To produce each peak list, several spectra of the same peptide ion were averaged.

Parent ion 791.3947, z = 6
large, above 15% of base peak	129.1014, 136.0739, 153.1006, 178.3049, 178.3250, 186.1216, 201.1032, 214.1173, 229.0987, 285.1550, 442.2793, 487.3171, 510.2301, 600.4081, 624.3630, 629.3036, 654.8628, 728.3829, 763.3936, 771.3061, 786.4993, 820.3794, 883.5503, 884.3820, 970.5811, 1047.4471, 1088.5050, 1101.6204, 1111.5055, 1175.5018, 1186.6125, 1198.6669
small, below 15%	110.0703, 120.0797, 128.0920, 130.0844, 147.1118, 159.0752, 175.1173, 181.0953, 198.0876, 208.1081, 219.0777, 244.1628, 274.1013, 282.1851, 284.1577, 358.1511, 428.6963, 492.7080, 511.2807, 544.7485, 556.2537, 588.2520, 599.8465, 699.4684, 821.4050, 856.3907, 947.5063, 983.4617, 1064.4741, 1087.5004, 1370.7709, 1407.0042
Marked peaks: 147.1118 is y1 +K, 487.3171 is y4 +NLI, 244.1628 is y4^2, 699.4684 is y6 +VL, 786.4993 is y7 +S, 883.5503 is y8 +P, 442.2793 is y8^2, 970.5811 is y9 +S, 1101.6204 is y10 +M, 1198.6669 is y11 +P, 129.1014 is y1-H2O, 130.0844 is y1-NH3, 654.8628 is y12-H2O^2, 820.3794 is b7-H2O, 159.0752 is GT internal, 201.1032 is PM-CO internal, 219.0777 is MS internal, 229.0987 is PM internal, 274.1013 is GTN[+0.9840] internal, 284.1577 is PSV internal, 511.2807 is PSVLN internal, 624.3630 is PSVLNL internal, 110.0703 is imm. H, 120.0797 is imm. F, 136.0739 is imm. Y
Proposed sequence: EVDFFSIGTN[+0.9840]DLTQYTLAVDRGNDMISHLYQPMSPSVLNLIK, probability 0.30 / EVDFFSIGTNDLTQYTLAVDRGN[+0.9840]DMISHLYQPMSPSVLNLIK, probability 0.25 / something unlisted, probability 0.45

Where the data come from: The sample originates from Escherichia coli. Fragment ions were generated by HCD.